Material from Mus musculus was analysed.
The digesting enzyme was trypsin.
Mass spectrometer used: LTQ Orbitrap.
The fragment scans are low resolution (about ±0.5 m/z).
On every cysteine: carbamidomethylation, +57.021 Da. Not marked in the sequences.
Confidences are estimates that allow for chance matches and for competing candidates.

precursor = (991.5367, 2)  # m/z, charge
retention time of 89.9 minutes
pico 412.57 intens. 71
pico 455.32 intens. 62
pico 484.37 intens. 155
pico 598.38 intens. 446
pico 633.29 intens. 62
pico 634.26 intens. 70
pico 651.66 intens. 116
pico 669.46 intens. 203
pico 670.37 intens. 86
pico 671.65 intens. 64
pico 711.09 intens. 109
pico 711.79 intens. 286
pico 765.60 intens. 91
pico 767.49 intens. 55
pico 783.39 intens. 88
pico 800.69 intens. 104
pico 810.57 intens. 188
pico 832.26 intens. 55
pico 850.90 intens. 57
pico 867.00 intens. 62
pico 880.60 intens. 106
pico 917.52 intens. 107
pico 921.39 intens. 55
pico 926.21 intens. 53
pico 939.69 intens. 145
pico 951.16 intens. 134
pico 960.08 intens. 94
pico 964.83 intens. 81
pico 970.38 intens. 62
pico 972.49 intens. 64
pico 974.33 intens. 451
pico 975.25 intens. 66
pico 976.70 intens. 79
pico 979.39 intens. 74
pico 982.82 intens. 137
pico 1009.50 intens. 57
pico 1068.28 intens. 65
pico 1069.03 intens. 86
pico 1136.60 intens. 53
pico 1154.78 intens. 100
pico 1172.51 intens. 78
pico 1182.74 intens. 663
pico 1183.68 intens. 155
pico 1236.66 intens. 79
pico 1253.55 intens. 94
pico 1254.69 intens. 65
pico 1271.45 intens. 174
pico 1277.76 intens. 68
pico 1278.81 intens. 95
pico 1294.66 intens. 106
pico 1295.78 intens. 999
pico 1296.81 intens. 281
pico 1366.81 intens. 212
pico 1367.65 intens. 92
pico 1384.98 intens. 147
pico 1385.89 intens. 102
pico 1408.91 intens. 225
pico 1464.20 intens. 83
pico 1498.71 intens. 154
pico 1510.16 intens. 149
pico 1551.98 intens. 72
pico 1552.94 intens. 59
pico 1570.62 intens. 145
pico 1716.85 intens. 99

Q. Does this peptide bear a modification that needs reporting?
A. Yes. What should be reported: oxidation on M16 and a heavy SILAC label on K18.

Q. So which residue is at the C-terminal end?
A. Lysine, symbol K.

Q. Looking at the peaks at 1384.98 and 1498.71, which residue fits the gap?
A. They sit 113.73 apart, and that matches asparagine (N) (residue mass 114.04).

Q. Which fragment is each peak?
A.
- 484.37: y_4
- 598.38: y_5
- 810.57: y_7
- 939.69: y_8
- 1182.74: y_10
- 1295.78: y_11
- 1408.91: y_12
- 800.69: b_8
- 1172.51: b_11
- 1384.98: b_13
- 1498.71: b_14
- 1716.85: b_16
- 1277.76: y_11-H2O
- 1278.81: y_11-NH3
- 455.32: b_5-H2O
- 669.46: b_7-H2O
- 783.39: b_8-NH3
- 1154.78: b_11-H2O
- 1366.81: b_13-H2O
- 1551.98: b_15-H2O
- 982.82: p-H2O++
- 1183.68: y_10 isotope
- 1296.81: y_11 isotope
- 1367.65: b_13-H2O isotope
- 1385.89: b_13 isotope

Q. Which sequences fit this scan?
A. SLSNATIINEEVLNAM(ox)LK(+6) (0.99)

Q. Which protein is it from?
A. Signal recognition particle subunit SRP54 (Srp54, P14576), residues 16 to 33 (not unique: other genes encoding it, 2).

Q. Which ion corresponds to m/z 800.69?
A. The m/z 800.69 peak is b_8, meaning the first 8 residues (SLSNATII), charge 1+.

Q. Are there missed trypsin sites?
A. None were missed.